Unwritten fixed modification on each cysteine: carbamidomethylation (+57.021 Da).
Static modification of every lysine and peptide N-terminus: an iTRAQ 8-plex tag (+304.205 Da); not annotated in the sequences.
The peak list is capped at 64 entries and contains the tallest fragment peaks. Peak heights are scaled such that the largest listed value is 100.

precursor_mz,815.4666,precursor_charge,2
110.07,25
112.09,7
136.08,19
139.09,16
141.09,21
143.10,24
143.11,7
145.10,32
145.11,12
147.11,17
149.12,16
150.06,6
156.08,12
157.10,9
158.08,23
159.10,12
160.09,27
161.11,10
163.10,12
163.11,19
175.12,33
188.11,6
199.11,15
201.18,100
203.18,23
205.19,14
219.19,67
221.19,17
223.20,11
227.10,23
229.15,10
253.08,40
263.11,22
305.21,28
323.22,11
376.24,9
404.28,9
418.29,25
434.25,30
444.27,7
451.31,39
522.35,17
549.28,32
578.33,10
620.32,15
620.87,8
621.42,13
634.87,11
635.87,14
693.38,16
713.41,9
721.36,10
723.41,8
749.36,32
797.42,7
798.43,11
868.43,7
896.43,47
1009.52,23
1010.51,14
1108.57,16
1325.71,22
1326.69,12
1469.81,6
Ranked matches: {"EDAEFIVAK": "99%"}
Bonds covered: 8 of 8
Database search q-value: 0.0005
Protein: Probable 26S proteasome non-ATPase regulatory subunit 3 (C7M84_020922, A0A423SAR1)
Protein positions: 80-88
Labelled peaks: 896.43 = b(5); 451.31 = y(1); 549.28 = b(2); 749.36 = b(4); 434.25 = b(1); 1009.52 = b(6); 522.35 = y(2); 1108.57 = b(7); 620.32 = b(3); 621.42 = y(3); 721.36 = a(4)

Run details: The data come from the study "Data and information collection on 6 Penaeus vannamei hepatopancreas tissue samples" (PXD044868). This sample is of Penaeus vannamei origin. The proteins had been digested by trypsin. The instrument in this experiment was Q Exactive HF.